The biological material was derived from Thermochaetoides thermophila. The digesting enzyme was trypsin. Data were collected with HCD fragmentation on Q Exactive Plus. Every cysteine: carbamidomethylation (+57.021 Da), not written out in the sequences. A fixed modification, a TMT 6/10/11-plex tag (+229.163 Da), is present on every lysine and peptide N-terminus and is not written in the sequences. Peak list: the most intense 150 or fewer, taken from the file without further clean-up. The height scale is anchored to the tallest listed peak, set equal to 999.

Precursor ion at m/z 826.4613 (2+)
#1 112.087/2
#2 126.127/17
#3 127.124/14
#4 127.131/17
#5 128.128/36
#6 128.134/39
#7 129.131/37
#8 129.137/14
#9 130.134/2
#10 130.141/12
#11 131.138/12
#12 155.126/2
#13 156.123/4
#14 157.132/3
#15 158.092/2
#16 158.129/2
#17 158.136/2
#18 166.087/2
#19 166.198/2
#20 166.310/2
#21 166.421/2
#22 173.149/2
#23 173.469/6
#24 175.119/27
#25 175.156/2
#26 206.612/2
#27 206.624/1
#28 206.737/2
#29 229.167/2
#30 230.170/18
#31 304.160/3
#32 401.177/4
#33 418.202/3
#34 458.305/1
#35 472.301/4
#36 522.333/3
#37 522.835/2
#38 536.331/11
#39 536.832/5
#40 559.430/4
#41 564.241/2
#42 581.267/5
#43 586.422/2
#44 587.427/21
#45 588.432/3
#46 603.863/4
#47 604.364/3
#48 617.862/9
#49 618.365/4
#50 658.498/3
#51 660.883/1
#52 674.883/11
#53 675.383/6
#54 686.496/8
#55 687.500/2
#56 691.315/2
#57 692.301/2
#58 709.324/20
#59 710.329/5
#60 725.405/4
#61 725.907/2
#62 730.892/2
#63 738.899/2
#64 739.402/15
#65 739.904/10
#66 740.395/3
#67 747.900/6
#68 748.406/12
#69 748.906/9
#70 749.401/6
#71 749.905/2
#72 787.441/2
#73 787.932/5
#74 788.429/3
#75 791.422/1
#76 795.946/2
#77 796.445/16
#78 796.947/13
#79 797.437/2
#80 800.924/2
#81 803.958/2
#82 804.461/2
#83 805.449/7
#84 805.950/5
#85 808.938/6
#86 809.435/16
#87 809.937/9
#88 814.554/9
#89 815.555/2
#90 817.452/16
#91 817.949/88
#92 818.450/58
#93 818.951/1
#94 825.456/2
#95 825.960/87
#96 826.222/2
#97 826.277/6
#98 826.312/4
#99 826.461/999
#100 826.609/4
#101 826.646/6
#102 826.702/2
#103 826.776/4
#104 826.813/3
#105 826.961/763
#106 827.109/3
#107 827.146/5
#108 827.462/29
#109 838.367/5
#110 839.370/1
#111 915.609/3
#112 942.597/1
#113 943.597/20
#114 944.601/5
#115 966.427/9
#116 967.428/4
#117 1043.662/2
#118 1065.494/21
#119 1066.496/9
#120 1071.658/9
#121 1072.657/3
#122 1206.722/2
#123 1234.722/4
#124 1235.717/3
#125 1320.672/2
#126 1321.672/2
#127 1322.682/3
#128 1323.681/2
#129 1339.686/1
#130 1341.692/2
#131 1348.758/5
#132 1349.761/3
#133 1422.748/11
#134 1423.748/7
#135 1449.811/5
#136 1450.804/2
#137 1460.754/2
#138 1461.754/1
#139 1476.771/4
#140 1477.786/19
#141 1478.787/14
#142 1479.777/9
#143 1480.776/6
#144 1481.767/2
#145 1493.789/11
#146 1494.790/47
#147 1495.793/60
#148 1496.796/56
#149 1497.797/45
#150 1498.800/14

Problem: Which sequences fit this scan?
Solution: KVQEQYNER
Chance of being right: 0.99

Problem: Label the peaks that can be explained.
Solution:
- y1, 175.12
- y2, 304.16
- y3, 418.20
- y4, 581.27
- y5, 709.32
- y6, 838.37
- y7, 966.43
- y8, 1065.49
- b1, 587.43
- b2, 686.50
- b3, 814.55
- b4, 943.60
- b4++, 472.30
- b5, 1071.66
- b5++, 536.33
- b6, 1234.72
- b6++, 617.86
- b7, 1348.76
- b7++, 674.88
- b8++, 739.40
- y1-NH3, 158.09
- y3-NH3, 401.18
- y4-NH3, 564.24
- y5-H2O, 691.32
- y5-NH3, 692.30
- b8-NH3++, 730.89
- a1, 559.43
- a2, 658.50
- a5, 1043.66
- a6, 1206.72
- parent-H2O++, 817.45
- parent-NH3++, 817.95
- parent++, 826.46
- imm R-NH3, 112.09
- intact tag, 230.17
- tag reporter, 126.13
- tag reporter, 127.12
- tag reporter, 127.13
- tag reporter, 128.13
- tag reporter, 128.13
- tag reporter, 129.13
- tag reporter, 129.14
- tag reporter, 130.13
- tag reporter, 130.14
- tag reporter, 131.14
- b5++ iso1, 536.83
- b1 iso1, 588.43
- b6++ iso1, 618.37
- b7++ iso1, 675.38
- b2 iso1, 687.50
- y5 iso1, 710.33
- b8++ iso1, 739.90
- b3 iso1, 815.56
- parent-NH3++ iso1, 818.45
- parent-NH3++ iso2, 818.95
- y6 iso1, 839.37
- b4 iso1, 944.60
- y7 iso1, 967.43
- y8 iso1, 1066.50
- b5 iso1, 1072.66
- b6 iso1, 1235.72
- b7 iso1, 1349.76